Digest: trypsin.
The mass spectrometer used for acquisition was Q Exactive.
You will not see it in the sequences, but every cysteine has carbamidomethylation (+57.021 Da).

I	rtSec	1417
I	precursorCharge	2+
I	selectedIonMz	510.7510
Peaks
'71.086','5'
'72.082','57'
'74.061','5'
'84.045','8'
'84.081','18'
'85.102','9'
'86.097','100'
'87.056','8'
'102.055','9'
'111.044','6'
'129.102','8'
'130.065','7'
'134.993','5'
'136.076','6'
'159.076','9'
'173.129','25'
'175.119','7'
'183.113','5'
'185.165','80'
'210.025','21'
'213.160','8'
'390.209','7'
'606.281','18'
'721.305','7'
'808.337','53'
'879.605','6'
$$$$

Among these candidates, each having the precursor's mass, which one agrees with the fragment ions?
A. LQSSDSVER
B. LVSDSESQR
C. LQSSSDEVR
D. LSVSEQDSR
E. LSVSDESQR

B, namely LVSDSESQR. Ion matches (b and y): 1 for A, 6 for B, 1 for C, 2 for D and 3 for E.

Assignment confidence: very strong, 99%
Peak labels:
86.097 immonium L/I
185.165 a2
72.082 immonium V
808.337 y7
606.281 y5
102.055 immonium E
213.160 b2
84.045 immonium E-H2O
721.305 y6
390.209 y3
175.119 y1